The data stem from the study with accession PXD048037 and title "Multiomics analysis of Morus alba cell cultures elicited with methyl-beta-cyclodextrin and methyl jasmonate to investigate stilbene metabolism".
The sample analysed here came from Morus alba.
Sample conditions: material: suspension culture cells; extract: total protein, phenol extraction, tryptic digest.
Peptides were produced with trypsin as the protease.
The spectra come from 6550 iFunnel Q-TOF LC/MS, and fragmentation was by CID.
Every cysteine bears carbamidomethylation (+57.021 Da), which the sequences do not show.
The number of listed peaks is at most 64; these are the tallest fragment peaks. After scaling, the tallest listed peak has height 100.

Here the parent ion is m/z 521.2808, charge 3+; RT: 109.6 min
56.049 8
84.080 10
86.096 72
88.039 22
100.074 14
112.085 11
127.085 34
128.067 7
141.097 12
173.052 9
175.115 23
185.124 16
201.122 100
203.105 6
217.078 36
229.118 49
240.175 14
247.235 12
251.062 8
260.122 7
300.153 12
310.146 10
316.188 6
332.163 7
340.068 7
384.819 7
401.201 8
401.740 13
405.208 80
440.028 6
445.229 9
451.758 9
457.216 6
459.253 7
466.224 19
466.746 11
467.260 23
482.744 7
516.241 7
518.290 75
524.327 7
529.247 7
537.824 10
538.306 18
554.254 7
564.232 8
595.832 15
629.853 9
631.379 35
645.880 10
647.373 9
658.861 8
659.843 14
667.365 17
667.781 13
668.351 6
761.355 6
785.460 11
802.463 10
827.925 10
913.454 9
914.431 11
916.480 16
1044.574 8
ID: DLTDALMK[Carbamyl]ILTER
Chance of being right: 0.90
Modified residues: carbamylation on K8
Theoretical neutral mass: 1560.8181 Da
Error: +1.6 ppm
Share of listed intensity explained: 60%
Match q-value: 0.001
Order taken from the database: D1-L2, T3-L6, T11-E12
Fragment ions:
| m/z | ion |
|---|---|
| 201.12 | a(2) |
| 405.21 | y(3) |
| 518.29 | y(4) |
| 86.10 | L/I immonium |
| 229.12 | b(2) |
| 631.38 | y(5) |
| 175.12 | y(1) |
| 467.26 | y(7)^2 |
| 88.04 | a(1) |
| 466.22 | b(8)^2 |
| 667.37 | y(11)^2 |
| 916.48 | y(7)-NH3 |
| 401.74 | y(6)^2 |
| 300.15 | int(DAL) |
| 112.09 | R-NH3 immonium |
| 785.46 | y(6)-NH3 |
| 914.43 | b(8)-NH3 |
| 802.46 | y(6) |
| 913.45 | b(8)-H2O |
| 401.20 | int(LTDA) |
| 658.86 | y(11)-NH3^2 |
| 203.11 | y(3)^2 |
| 457.22 | b(8)-H2O^2 |
| 316.19 | y(5)^2 |